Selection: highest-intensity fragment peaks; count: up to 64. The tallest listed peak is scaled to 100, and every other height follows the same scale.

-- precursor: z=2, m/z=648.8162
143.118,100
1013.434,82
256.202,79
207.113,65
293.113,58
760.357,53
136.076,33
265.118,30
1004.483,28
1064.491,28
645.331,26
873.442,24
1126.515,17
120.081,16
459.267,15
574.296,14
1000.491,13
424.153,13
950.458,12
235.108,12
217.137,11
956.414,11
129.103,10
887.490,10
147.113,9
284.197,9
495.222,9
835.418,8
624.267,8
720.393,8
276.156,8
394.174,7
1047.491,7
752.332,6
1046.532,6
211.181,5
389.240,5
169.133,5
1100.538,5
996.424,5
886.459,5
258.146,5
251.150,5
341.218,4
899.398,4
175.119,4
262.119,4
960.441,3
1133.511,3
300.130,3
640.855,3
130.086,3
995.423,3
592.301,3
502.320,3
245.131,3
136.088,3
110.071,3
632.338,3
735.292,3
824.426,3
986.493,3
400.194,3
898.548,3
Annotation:
* 120.08 = immonium F
* 129.10 = y1-18
* 130.09 = y1-17
* 143.12 = a1
* 147.11 = y1
* 256.20 = a2
* 262.12 = internal GGF
* 284.20 = b2
* 341.22 = b3
* 394.17 = y3
* 495.22 = y4
* 624.27 = y5
* 735.29 = y6-17
* 752.33 = y6
* 899.40 = y7
* 956.41 = y8
* 995.42 = y9-18
* 1013.43 = y9
* 1126.52 = y10
Candidate peptides:
1. (+57.02)-LLGGFQETC(+57.02)SK (confidence 80%)
Neutral mass: 1295.618 Da

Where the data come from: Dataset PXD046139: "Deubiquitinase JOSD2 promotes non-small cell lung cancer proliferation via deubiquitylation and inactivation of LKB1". The sample derives from Homo sapiens. 293FT/293T cells expressing JOSD2-HA or JOSD2-SBP (or vector); NP40/RIPA lysis; HA-bead or streptavidin pull-down; on-bead trypsin digestion; LC-MS/MS on a Q Exactive Plus. Experimental condition: material: cell lysate affinity pull-down. The digest was prepared with trypsin. Acquired on Q Exactive Plus with HCD.